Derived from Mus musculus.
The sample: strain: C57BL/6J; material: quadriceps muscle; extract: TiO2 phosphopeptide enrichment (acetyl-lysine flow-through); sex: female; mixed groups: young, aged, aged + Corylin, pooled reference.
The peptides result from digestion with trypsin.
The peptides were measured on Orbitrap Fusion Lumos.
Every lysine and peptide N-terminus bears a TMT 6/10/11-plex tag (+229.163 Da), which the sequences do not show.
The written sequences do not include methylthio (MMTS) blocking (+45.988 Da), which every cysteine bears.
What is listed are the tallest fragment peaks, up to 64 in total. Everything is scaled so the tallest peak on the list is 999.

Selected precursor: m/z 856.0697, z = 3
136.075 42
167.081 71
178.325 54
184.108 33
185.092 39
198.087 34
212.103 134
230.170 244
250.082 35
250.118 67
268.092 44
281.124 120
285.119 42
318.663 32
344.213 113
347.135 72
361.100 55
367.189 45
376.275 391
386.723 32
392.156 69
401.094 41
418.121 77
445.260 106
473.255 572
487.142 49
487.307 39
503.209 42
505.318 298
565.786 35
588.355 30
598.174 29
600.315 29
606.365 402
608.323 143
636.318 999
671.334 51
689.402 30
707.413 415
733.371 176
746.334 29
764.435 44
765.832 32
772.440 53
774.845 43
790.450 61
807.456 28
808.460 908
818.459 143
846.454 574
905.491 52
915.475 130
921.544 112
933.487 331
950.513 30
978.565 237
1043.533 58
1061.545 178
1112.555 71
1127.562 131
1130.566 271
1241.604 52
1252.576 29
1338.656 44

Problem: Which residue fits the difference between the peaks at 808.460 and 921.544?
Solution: Gap: 113.084 | Match: leucine or isoleucine (L/I) | Residue mass: 113.084

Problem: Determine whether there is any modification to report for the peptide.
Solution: Yes. Mods: phosphorylation on S8.

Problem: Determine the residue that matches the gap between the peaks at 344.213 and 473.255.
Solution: The gap amounts to 129.042; the matching residue is glutamate (E) at residue mass 129.043.

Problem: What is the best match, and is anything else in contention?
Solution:
1. NEYPLSQS(ph)PNCGITTTEK | 99%

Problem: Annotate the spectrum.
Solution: 136.075 = immonium Y; 184.108 = int(PN-CO); 212.103 = int(PN); 230.170 = intact tag; 344.213 = b1+; 361.100 = int(PNC); 376.275 = y1+; 418.121 = int(PNCG); 445.260 = a2+; 473.255 = b2+; 487.307 = y2-H2O+; 505.318 = y2+; 588.355 = y3-H2O+; 606.365 = y3+; 608.323 = a3+; 636.318 = b3+; 689.402 = y4-H2O+; 707.413 = y4+; 733.371 = b4+; 790.450 = y5-H2O+; 808.460 = y5+; 818.459 = a5+; 846.454 = b5+; 905.491 = a6+; 915.475 = b6-H2O+; 921.544 = y6+; 933.487 = b6+; 978.565 = y7+; 1043.533 = b7-H2O+; 1061.545 = b7+; 1127.562 = y8+; 1130.566 = b8-H3PO4+; 1241.604 = y9+; 1338.656 = y10+

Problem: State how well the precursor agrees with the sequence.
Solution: The calculated m/z equals 856.0705; accordingly, the error equals -1.0 ppm.